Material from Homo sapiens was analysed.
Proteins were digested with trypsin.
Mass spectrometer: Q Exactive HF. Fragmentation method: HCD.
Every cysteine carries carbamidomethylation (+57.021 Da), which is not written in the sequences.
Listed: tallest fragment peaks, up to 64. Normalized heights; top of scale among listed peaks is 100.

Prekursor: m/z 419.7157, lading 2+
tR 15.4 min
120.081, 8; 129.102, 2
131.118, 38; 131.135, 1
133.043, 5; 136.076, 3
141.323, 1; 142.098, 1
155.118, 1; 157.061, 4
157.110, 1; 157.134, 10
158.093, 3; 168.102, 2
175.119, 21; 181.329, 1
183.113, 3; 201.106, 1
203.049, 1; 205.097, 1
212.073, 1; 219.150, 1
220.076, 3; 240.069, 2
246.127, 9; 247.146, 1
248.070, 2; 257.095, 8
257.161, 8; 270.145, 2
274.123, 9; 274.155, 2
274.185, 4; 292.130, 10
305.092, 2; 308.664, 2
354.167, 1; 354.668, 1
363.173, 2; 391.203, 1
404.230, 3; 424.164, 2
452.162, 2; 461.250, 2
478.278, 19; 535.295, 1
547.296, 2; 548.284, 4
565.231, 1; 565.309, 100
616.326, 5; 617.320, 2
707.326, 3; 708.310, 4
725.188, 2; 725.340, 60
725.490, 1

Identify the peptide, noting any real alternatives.
LCSGFVR [0.99]

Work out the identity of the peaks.
120.081: Imm-F, 133.043: Imm-C(cam), 157.110: y1-H2O, 158.093: y1-NH3, 175.119: y1, 205.097: int(GF), 219.150: int(FV-CO), 220.076: int(CS-CO), 246.127: a2, 247.146: int(FV), 248.070: int(CS), 257.161: y2-NH3, 274.123: b2, 274.155: y5-H2O(2+), 274.185: y2, 292.130: int(SGF), 305.092: int(CSG), 354.167: y6-H2O(2+), 363.173: y6(2+), 404.230: y3-NH3, 452.162: int(CSGF), 461.250: y4-NH3, 478.278: y4, 547.296: y5-H2O, 548.284: y5-NH3, 565.309: y5, 707.326: y6-H2O, 708.310: y6-NH3, 725.340: y6

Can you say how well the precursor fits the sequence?
A theoretical m/z of 419.7156 puts the error at +0.2 ppm.

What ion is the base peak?
m/z 565.309 is identified as y5, representing the last 5 residues (SGFVR), charge 1+.

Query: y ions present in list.
y1, y2, y4, y5 and y6.